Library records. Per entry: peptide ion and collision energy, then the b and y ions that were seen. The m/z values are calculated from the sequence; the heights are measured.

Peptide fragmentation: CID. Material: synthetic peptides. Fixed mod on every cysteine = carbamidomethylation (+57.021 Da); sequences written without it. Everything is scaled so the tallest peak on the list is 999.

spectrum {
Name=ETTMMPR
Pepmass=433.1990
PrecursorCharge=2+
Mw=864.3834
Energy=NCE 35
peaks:
272.172/999 "y2"
403.212/749 "y3"
368.678/290 "y6^2"
635.300/120 "y5"
318.154/80 "y5^2"
175.119/70 "y1"
534.253/60 "y4"
231.098/40 "b2"
594.226/40 "b5"
691.279/30 "b6"
736.348/20 "y6"
267.630/10 "y4^2"
}

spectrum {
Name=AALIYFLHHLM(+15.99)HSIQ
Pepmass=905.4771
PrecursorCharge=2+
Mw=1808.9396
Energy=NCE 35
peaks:
832.443/999 "b14^2"
775.900/540 "b13^2"
732.384/513 "b12^2"
881.430/297 "y7"
869.958/243 "y14^2"
929.524/243 "b8"
1018.489/243 "y8"
1179.667/216 "b10"
1326.703/216 "b11"
679.381/189 "b6"
834.440/162 "y13^2"
631.287/135 "y5"
721.356/135 "y11^2"
744.371/135 "y6"
792.465/135 "b7"
1066.583/135 "b9"
1131.573/135 "y9"
1278.641/135 "y10"
484.251/108 "y4"
777.898/108 "y12^2"
1441.704/108 "y11"
566.290/81 "y9^2"
663.855/54 "b11^2"
1463.762/54 "b12"
369.250/27 "b4"
532.313/27 "b5"
533.795/27 "b9^2"
590.337/27 "b10^2"
1550.794/27 "b13"
}

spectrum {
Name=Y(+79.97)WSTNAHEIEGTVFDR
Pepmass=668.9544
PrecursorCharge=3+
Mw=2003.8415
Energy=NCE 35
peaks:
788.374/999 "y14^2"
430.116/460 "b2"
437.214/270 "y3"
656.256/270 "b10^2"
694.352/270 "y6"
637.330/260 "y5"
591.734/190 "b9^2"
823.394/180 "y7"
735.290/140 "b12^2"
744.857/120 "y13^2"
536.283/110 "y4"
784.825/110 "b13^2"
517.148/80 "b3"
601.794/80 "y10^2"
618.196/60 "b4"
915.872/60 "b15^2"
1065.521/60 "y9"
684.766/50 "b11^2"
881.413/50 "y15^2"
468.743/40 "y8^2"
803.276/40 "b6"
858.359/40 "b14^2"
936.479/40 "y8"
1069.377/40 "b8"
1182.462/40 "b9"
268.645/30 "y4^2"
412.201/30 "y7^2"
533.264/30 "y9^2"
732.239/30 "b5"
940.335/30 "b7"
290.146/20 "y2"
535.192/20 "b8^2"
319.169/10 "y5^2"
470.671/10 "b7^2"
1311.504/10 "b10"
}

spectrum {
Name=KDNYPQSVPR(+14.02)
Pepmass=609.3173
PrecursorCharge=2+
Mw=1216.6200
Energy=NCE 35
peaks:
697.399/999 "y6"
600.346/360 "y5"
1089.532/270 "y9"
974.505/180 "y8"
932.447/120 "b8"
286.187/110 "y2"
521.235/110 "b4"
860.462/100 "y7"
472.288/60 "y4"
244.129/40 "b2"
349.203/30 "y6^2"
385.256/30 "y3"
189.135/20 "y1"
358.172/20 "b3"
417.193/20 "b7^2"
1029.500/20 "b9"
430.735/10 "y7^2"
545.270/10 "y9^2"
746.347/10 "b6"
833.379/10 "b7"
}

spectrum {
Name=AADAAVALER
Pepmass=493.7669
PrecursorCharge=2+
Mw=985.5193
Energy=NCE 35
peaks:
587.351/999 "y5"
400.183/662 "b5"
658.388/528 "y6"
417.246/494 "y3"
488.283/449 "y4"
329.146/427 "b4"
458.248/415 "y9^2"
570.288/359 "b7"
304.162/314 "y2"
844.452/314 "y8"
683.372/270 "b8"
258.108/180 "b3"
729.425/123 "y7"
294.179/112 "y5^2"
812.415/112 "b9"
499.251/101 "b6"
175.119/67 "y1"
422.730/67 "y8^2"
329.698/56 "y6^2"
143.081/22 "b2"
365.216/22 "y7^2"
}

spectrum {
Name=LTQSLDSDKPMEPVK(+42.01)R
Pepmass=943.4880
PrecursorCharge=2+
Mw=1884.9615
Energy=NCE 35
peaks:
898.482/999 "y7"
1026.576/420 "y8"
541.346/400 "y4"
1228.635/240 "y10"
1345.630/170 "b12"
1343.662/160 "y11"
860.400/150 "b8"
658.341/80 "b6"
886.946/80 "y15^2"
670.388/70 "y5"
988.495/70 "b9"
1141.603/70 "y9"
836.422/60 "y14^2"
772.393/50 "y13^2"
543.314/40 "b5"
1711.857/40 "b15"
430.230/30 "b4"
672.335/30 "y11^2"
728.877/30 "y12^2"
801.429/30 "y6"
1543.778/30 "y13"
345.224/20 "y2"
444.293/20 "y3"
513.792/20 "y8^2"
614.821/20 "y10^2"
745.373/20 "b7"
1216.588/20 "b11"
1456.746/20 "y12"
343.198/10 "b3"
494.751/10 "b9^2"
1085.547/10 "b10"
}

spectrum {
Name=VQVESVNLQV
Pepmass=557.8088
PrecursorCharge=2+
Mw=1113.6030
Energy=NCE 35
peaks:
327.203/999 "b3"
473.272/190 "y4"
642.346/190 "b6"
456.245/95 "b4"
543.277/95 "b5"
756.389/95 "b7"
869.473/48 "b8"
}

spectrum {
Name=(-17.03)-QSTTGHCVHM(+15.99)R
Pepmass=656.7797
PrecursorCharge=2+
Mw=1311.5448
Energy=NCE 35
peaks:
718.312/999 "y5"
595.247/859 "b6"
459.213/829 "y3"
854.346/779 "b8"
558.282/579 "y4"
755.278/559 "b7"
991.405/480 "b9"
428.189/370 "y6^2"
507.224/360 "y8^2"
855.371/350 "y6"
456.700/300 "y7^2"
912.393/230 "y7"
322.154/190 "y2"
1138.440/140 "b10"
359.660/60 "y5^2"
298.127/30 "b6^2"
496.206/20 "b9^2"
458.188/10 "b5"
}